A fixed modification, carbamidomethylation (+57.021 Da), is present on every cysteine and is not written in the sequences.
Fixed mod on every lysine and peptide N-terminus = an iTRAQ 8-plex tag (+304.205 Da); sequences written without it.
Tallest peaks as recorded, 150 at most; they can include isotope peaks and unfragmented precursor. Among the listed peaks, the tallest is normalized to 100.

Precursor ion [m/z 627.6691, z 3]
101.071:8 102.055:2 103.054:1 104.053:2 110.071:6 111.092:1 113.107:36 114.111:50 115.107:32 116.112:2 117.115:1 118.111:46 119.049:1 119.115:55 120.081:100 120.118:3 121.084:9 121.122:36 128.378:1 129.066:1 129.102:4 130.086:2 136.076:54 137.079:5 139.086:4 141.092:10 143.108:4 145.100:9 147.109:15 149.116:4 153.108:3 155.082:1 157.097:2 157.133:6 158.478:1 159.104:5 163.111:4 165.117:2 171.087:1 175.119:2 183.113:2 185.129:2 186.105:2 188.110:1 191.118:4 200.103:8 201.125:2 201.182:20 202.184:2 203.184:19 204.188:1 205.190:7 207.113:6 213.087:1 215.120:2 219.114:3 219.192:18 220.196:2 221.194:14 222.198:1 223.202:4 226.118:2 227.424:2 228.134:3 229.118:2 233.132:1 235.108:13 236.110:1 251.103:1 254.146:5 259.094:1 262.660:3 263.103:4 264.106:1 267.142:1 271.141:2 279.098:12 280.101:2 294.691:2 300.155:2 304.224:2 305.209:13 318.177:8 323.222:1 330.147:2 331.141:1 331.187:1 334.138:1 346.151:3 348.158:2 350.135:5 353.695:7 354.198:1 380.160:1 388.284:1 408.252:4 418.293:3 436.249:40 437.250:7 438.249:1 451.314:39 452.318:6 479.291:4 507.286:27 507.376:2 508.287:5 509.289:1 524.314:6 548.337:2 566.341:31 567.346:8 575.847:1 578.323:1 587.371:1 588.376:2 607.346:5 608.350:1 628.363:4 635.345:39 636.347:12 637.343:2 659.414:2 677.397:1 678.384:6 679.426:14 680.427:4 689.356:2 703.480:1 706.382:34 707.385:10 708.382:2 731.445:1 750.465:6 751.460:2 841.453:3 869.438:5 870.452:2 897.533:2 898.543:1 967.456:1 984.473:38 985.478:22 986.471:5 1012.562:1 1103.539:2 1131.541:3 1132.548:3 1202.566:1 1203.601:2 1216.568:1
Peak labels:
451.314,y1
566.341,y2
679.426,y3
750.465,y4
897.533,y5
1012.562,y6
436.249,b1
507.286,b2
635.345,b3
706.382,b4
869.438,b5
984.473,b6
1131.541,b7
1202.566,b8
548.337,y2-H2O
689.356,b4-NH3
967.456,b6-NH3
408.252,a1
479.291,a2
607.346,a3
678.384,a4
841.453,a5
1103.539,a7
157.133,AL-CO internal
185.129,AL internal
200.103,AQ internal
207.113,AY-CO internal
229.118,LD internal
235.108,AY internal
251.103,YD-CO internal
263.103,DF internal
271.141,AQA internal
279.098,YD internal
300.155,ALD internal
334.138,DFA internal
350.135,AYD internal
101.071,immonium Q
104.053,immonium M
136.076,immonium Y
305.209,tag ion
113.107,reporter
114.111,reporter
115.107,reporter
116.112,reporter
117.115,reporter
118.111,reporter
119.115,reporter
120.118,reporter
121.122,reporter
137.079,immonium Y 13C
236.110,AY internal 13C
264.106,DF internal 13C
280.101,YD internal 13C
437.250,b1 13C
452.318,y1 13C
508.287,b2 13C
509.289,b2 13C2
567.346,y2 13C
608.350,a3 13C
636.347,b3 13C
680.427,y3 13C
707.385,b4 13C
708.382,b4 13C2
898.543,y5 13C
985.478,b6 13C
1132.548,b7 13C
Peptide candidates:
- MAQAYDFALDK: 99%
Explained intensity: 67%
Bonds covered: 10 of 10
Neutral mass: 1879.985 Da

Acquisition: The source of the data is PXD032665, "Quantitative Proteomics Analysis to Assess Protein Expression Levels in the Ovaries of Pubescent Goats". The sample was obtained from Capra hircus. Conditions of this sample: strain: Anhui white goat; material: ovary; itraq mix: prepubertal and pubertal ovaries. For digestion, trypsin was used. The spectra were recorded on Q Exactive HF.